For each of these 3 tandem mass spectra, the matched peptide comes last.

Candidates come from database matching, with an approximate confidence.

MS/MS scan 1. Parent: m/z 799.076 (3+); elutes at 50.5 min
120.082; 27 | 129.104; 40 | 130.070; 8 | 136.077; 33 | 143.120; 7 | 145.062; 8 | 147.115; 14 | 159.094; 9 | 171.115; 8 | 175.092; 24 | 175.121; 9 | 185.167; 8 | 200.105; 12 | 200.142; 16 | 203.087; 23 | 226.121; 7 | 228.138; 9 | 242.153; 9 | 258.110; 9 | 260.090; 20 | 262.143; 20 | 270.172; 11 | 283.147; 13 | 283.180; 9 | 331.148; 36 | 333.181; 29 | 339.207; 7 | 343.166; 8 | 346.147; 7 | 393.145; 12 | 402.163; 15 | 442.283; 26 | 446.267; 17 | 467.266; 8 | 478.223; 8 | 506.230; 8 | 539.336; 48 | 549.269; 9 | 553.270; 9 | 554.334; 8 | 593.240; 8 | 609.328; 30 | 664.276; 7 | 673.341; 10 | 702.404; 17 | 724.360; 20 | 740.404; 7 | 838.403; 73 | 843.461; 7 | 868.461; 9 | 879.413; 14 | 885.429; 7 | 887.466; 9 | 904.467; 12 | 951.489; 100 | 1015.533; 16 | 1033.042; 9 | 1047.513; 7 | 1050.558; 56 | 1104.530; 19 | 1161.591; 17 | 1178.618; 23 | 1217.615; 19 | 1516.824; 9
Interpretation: (carb)-MGFGDLKSPAGLQVLNDYLADK (99%)
Monoisotopic mass: 2394.1889 Da
Cleavages seen: 13 of 21
From protein: Elongation factor 1-beta (EEF1B2, P24534)
Interpreted peaks: 120.082 [F immonium] | 129.104 [y1-H2O] | 136.077 [Y immonium] | 143.120 [internal GL-CO] | 147.115 [y1] | 171.115 [internal GL] | 200.142 [internal QV-CO] | 226.121 [internal PAG] | 228.138 [internal QV] | 242.153 [internal LQ] | 262.143 [y2] | 333.181 [y3] | 339.207 [internal PAGL] | 343.166 [internal LND] | 393.145 [internal NDY] | 446.267 [y4] | 467.266 [internal PAGLQ] | 506.230 [internal LNDY] | 609.328 [y5] | 673.341 [b13^2+] | 724.360 [y6] | 838.403 [y7] | 879.413 [b8] | 951.489 [y8] | 1047.513 [b10] | 1050.558 [y9] | 1104.530 [b11] | 1161.591 [y10-NH3] | 1178.618 [y10] | 1217.615 [b12] | 1516.824 [y14]

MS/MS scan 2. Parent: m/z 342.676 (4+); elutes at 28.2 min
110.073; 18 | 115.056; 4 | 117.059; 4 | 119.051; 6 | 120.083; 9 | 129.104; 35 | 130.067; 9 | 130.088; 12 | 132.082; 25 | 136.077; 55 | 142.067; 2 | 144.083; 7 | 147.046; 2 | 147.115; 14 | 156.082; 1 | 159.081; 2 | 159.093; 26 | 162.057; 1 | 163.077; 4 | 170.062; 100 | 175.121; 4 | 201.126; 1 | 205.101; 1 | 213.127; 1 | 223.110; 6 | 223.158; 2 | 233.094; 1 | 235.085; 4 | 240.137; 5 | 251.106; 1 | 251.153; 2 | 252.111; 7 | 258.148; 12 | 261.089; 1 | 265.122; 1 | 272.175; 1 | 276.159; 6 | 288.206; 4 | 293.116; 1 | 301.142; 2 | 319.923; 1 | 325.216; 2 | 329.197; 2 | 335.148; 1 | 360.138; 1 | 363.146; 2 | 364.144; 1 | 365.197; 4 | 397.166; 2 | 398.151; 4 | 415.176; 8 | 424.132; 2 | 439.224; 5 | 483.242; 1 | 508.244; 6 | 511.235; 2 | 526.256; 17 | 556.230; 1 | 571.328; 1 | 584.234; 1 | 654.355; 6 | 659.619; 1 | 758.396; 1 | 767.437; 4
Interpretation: WYNHIKSYEK (99%)
Monoisotopic mass: 1366.6670 Da
Cleavages seen: 6 of 9
From protein: Elongation factor 1-beta (EEF1B2, P24534)
Interpreted peaks: 110.073 [H immonium] | 129.104 [y1-H2O] | 130.088 [y1-NH3] | 136.077 [Y immonium] | 147.115 [y1] | 159.093 [W immonium] | 258.148 [y2-H2O] | 276.159 [y2] | 365.197 [internal NHI] | 415.176 [internal YNH] | 439.224 [y3] | 508.244 [y4-H2O] | 526.256 [y4] | 584.234 [b4-NH3] | 654.355 [y5] | 767.437 [y6]

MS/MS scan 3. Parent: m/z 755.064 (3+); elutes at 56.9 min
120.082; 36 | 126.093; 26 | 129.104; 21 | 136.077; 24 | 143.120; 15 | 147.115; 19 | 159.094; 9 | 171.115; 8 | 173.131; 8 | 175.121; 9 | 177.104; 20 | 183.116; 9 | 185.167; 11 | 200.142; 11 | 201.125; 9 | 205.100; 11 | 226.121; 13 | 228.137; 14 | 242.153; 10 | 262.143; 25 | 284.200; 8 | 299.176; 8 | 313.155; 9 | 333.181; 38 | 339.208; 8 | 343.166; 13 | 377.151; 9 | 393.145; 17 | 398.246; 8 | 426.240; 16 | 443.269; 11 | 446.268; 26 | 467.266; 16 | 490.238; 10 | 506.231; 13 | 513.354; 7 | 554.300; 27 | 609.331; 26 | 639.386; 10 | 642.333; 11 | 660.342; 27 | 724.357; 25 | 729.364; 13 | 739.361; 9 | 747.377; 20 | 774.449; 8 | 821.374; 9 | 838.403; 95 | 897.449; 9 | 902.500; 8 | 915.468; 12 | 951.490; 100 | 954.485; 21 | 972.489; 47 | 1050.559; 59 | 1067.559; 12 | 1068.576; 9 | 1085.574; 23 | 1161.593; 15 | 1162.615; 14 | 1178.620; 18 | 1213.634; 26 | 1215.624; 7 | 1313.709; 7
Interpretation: GFGDLK(ac)SPAGLQVLNDYLADK (85%); else (ac)-GFGDLKSPAGLQVLNDYLADK (15%)
Same sequence; the site is what is uncertain.
Monoisotopic mass: 2262.1532 Da
Cleavages seen: 17 of 20
From protein: Elongation factor 1-beta (EEF1B2, P24534)
Interpreted peaks for the leading candidate: 120.082 [F immonium] | 126.093 [K(ac)-NH3 immonium] | 129.104 [y1-H2O] | 136.077 [Y immonium] | 143.120 [K(ac) immonium] | 147.115 [y1] | 171.115 [internal GL] | 177.104 [a2] | 200.142 [internal QV-CO] | 205.100 [b2] | 226.121 [internal PAG] | 228.137 [internal QV] | 242.153 [internal LQ] | 262.143 [y2] | 284.200 [internal LK(ac)] | 299.176 [internal GLQ] | 313.155 [internal SPAG] | 333.181 [y3] | 339.208 [internal PAGL] | 343.166 [internal LND] | 377.151 [b4] | 393.145 [internal NDY] | 398.246 [internal GLQV] | 426.240 [internal K(ac)SPA] | 446.268 [y4] | 467.266 [internal PAGLQ] | 490.238 [b5] | 506.231 [internal LNDY] | 609.331 [y5] | 642.333 [b6-H2O] | 660.342 [b6] | 724.357 [y6] | 729.364 [b7-H2O] | 747.377 [b7] | 821.374 [y7-NH3] | 838.403 [y7] | 897.449 [b9-H2O] | 915.468 [b9] | 951.490 [y8] | 954.485 [b10-H2O] | 972.489 [b10] | 1050.559 [y9] | 1067.559 [b11-H2O] | 1085.574 [b11] | 1161.593 [y10-NH3] | 1178.620 [y10] | 1213.634 [b12]

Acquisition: Origin (species): Homo sapiens. Cleavage enzyme: trypsin. MS2 fragmentation method: HCD.